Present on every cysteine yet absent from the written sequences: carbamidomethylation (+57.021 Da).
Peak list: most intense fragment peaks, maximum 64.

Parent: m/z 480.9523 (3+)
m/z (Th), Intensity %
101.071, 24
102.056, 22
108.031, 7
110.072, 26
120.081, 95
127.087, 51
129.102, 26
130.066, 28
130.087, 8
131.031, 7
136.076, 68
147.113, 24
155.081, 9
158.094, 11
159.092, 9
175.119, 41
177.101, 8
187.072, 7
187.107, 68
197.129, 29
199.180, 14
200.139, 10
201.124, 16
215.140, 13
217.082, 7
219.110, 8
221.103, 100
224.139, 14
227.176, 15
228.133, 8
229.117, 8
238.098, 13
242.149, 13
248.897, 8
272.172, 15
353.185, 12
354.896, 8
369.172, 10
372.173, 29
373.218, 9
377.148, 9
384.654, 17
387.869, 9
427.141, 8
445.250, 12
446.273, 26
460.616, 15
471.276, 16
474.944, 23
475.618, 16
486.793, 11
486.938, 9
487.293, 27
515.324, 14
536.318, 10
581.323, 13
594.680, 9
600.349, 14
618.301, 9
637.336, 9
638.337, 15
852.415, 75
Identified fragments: 175.119 (y1); 272.172 (y2); 486.793 (y7 2+); 536.318 (y8 2+); 600.349 (y9 2+); 242.149 (b2); 158.094 (y1-NH3); 224.139 (b2-H2O); 353.185 (b3-NH3); 101.071 (a1); 474.944 (p-H2O 3+); 136.076 (imm(Y))
Best match: QLQVPK[Carbamyl]YLRPR (65%)

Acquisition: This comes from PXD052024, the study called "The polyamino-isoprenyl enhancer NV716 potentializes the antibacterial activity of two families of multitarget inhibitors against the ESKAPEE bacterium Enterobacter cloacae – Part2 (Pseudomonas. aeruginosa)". This one is from Pseudomonas aeruginosa BWHPSA046. The sample: strain: PAO1; material: total cell lysate; extract: streptavidin enrichment of desthiobiotin-clicked proteins. Peptides were generated by digestion with trypsin. Data were collected on Q Exactive Plus. Fragment peaks have been charge-reduced to 1+ wherever their charge could be determined.